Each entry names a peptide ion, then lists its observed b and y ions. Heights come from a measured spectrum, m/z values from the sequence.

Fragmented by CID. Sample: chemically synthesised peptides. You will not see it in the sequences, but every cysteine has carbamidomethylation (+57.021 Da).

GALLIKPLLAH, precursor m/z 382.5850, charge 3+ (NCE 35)
129.0659   11 = b2
170.6026   2 = y3²⁺
227.1139   2 = y2
242.1499   19 = b3
275.6710   24 = y5²⁺
298.7101   27 = b6²⁺
340.1979   100 = y3
347.2365   13 = b7²⁺
355.2340   31 = b4
396.2605   35 = y7²⁺
403.7786   1 = b8²⁺
453.2820   81 = y4
468.3181   10 = b5
509.3446   62 = y9²⁺
544.8632   5 = y10²⁺
550.3348   25 = y5
596.4130   3 = b6
678.4297   1 = y6

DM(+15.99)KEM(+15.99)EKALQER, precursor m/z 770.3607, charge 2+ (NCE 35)
263.0696   1 = b2
304.1616   2 = y2
391.1646   1 = b3
432.2201   7 = y3
520.2072   5 = b4
545.3042   8 = y4
575.2820   4 = y9²⁺
616.3413   17 = y5
639.3295   25 = y10²⁺
667.2426   2 = b5
712.8472   100 = y11²⁺
744.4363   14 = y6
796.2852   4 = b6
873.4789   6 = y7
924.3801   4 = b7
995.4172   2 = b8
1020.5143   10 = y8
1108.5013   4 = b9
1149.5569   10 = y9
1236.5599   1 = b10
1277.6519   1 = y10
1365.6025   4 = b11

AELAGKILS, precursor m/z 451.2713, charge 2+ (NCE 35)
201.0870   55 = b2
219.1339   11 = y2
314.1711   40 = b3
332.2180   4 = y3
342.2080   5 = b7²⁺
351.2314   28 = y7²⁺
385.2082   71 = b4
398.7500   43 = b8²⁺
415.7527   8 = y8²⁺
442.2296   100 = b5
460.3130   5 = y4
517.3344   67 = y5
570.3246   10 = b6
588.3715   73 = y6
683.4086   29 = b7
701.4556   84 = y7
796.4927   64 = b8

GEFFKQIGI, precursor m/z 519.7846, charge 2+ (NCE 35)
187.0713   10 = b2
189.1234   29 = y2
279.6841   2 = y5²⁺
302.2074   11 = y3
334.1397   17 = b3
425.7265   4 = b7²⁺
426.7525   100 = y7²⁺
430.2660   5 = y4
454.2372   30 = b8²⁺
481.2082   18 = b4
491.2738   3 = y8²⁺
558.3610   35 = y5
609.3031   4 = b5
705.4294   42 = y6
737.3617   17 = b6
850.4457   85 = b7
852.4978   33 = y7
907.4672   29 = b8

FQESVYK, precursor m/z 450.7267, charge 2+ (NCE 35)
147.1128   3 = y1
248.6419   1 = y4²⁺
276.1343   37 = b2
310.1761   8 = y2
405.1768   6 = b3
409.2445   2 = y3
496.2766   12 = y4
591.2773   2 = b5
625.3192   100 = y5
753.3777   12 = y6
754.3406   5 = b6

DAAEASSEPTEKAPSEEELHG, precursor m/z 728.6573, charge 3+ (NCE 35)
213.0982   2 = y2
258.1085   6 = b3
326.1823   2 = y3
357.1587   2 = y6²⁺
387.1510   10 = b4
400.6747   1 = y7²⁺
449.2010   27 = y8²⁺
455.2249   3 = y4
458.1881   13 = b5
484.7196   2 = y9²⁺
545.2202   7 = b6
548.7671   5 = y10²⁺
584.2675   5 = y5
608.7700   9 = b12²⁺
613.2884   7 = y11²⁺
632.2522   5 = b7
644.2886   41 = b13²⁺
663.8123   6 = y12²⁺
692.8150   8 = b14²⁺
712.3386   35 = y13²⁺
713.3101   9 = y6
761.2948   8 = b8
776.8599   16 = y14²⁺
800.3421   6 = y7
800.8523   3 = b16²⁺
820.3759   36 = y15²⁺
858.3476   2 = b9
863.8920   81 = y16²⁺
865.3736   15 = b17²⁺
897.3948   56 = y8
899.4105   100 = y17²⁺
929.8949   2 = b18²⁺
959.3953   1 = b10
963.9318   49 = y18²⁺
968.4319   6 = y9
986.4369   3 = b19²⁺
999.4504   21 = y19²⁺
1088.4379   6 = b11
1287.5699   8 = b13

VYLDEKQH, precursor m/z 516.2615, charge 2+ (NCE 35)
156.0768   8 = y1
263.1390   54 = b2
271.1401   3 = y4²⁺
284.1353   3 = y2
328.6536   5 = y5²⁺
376.2231   10 = b3
385.1956   68 = y6²⁺
412.2303   14 = y3
438.7267   9 = b7²⁺
466.7273   66 = y7²⁺
491.2500   13 = b4
541.2729   26 = y4
620.2926   5 = b5
656.2998   53 = y5
748.3876   4 = b6
769.3839   100 = y6
876.4462   22 = b7
932.4472   4 = y7

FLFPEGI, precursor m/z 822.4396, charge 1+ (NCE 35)
408.2282   2 = b3
415.2187   100 = y4
562.2871   41 = y5
634.3235   7 = b5
691.3450   16 = b6

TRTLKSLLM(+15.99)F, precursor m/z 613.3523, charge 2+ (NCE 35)
258.1561   8 = b2
313.1216   54 = y2
359.2037   5 = b3
426.2057   24 = y3
434.2541   8 = y7²⁺
457.2951   22 = b8²⁺
472.2878   38 = b4
484.7779   22 = y8²⁺
530.8128   51 = b9²⁺
539.2898   8 = y4
562.8284   5 = y9²⁺
600.3828   84 = b5
626.3218   5 = y5
687.4148   8 = b6
754.4167   11 = y6
800.4988   43 = b7
913.5829   100 = b8
968.5485   11 = y8
1060.6183   3 = b9

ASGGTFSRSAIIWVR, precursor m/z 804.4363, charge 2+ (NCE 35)
274.1874   8 = y2
374.1670   5 = b5
426.2039   19 = b9²⁺
460.2667   41 = y3
461.7225   11 = b10²⁺
500.8062   5 = y8²⁺
518.2645   5 = b11²⁺
521.2354   3 = b6
544.3222   8 = y9²⁺
573.3508   46 = y4
574.8066   22 = b12²⁺
608.2675   3 = b7
617.8564   11 = y10²⁺
667.8462   14 = b13²⁺
668.3802   14 = y11²⁺
686.4348   27 = y5
696.8909   5 = y12²⁺
717.3804   11 = b14²⁺
725.4017   14 = y13²⁺
757.4719   30 = y6
764.3686   30 = b8
768.9177   8 = y14²⁺
844.5040   68 = y7
851.4006   8 = b9
922.4377   16 = b10
1000.6050   5 = y8
1035.5217   51 = b11
1087.6371   3 = y9
1148.6058   100 = b12
1234.7054   3 = y10
1334.6852   35 = b13
1335.7532   27 = y11
1433.7535   59 = b14

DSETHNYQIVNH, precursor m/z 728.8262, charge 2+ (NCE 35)
270.1197   38 = y2
332.1089   2 = b3
369.1881   31 = y3
424.1645   1 = b7²⁺
433.1565   5 = b4
482.2722   23 = y4
488.1938   4 = b8²⁺
512.7516   19 = y8²⁺
544.7358   5 = b9²⁺
563.2755   23 = y9²⁺
570.2155   20 = b5
594.2700   9 = b10²⁺
610.3307   19 = y5
627.7968   14 = y10²⁺
651.2914   4 = b11²⁺
671.3127   100 = y11²⁺
684.2584   29 = b6
773.3940   30 = y6
847.3217   27 = b7
887.4370   54 = y7
975.3802   41 = b8
1024.4958   27 = y8
1088.4644   63 = b9
1125.5436   8 = y9
1187.5327   83 = b10
1301.5757   55 = b11

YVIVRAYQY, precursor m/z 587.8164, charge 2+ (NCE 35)
182.0812   10 = y1
263.1390   47 = b2
310.1397   16 = y2
376.2231   15 = b3
433.2502   2 = b7²⁺
456.7505   13 = y7²⁺
473.2031   9 = y3
475.2915   14 = b4
497.2794   95 = b8²⁺
506.2847   2 = y8²⁺
544.2402   5 = y4
631.3926   15 = b5
700.3413   28 = y5
702.4297   15 = b6
799.4097   35 = y6
865.4930   48 = b7
912.4938   100 = y7
993.5516   44 = b8
1011.5622   2 = y8